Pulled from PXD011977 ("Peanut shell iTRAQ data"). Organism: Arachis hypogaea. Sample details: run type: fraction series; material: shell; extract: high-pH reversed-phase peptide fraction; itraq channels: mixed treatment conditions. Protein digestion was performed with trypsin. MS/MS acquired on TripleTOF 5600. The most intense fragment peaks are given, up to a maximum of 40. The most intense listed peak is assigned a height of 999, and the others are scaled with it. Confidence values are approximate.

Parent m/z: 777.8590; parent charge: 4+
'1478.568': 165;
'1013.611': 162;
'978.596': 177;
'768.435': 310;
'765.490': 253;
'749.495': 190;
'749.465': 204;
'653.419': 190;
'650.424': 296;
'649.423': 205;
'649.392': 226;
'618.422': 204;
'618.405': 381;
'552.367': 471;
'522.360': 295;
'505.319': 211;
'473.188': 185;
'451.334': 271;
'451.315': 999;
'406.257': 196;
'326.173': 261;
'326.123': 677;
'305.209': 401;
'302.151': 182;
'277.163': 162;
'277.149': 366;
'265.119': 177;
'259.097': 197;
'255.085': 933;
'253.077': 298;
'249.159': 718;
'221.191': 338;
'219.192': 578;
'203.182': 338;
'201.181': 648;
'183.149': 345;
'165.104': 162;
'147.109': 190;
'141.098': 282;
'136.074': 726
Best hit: LYFQTMDPDHEDNFDFDPLDTTK(itraq8)
Match confidence: uncertain, 60%
Other candidates: none
Fragment assignments:
451.315  y1
136.074  immonium Y
249.159  a2
552.367  y2
768.435  y4
326.173  internal-DPL
653.419  y3
978.596  y6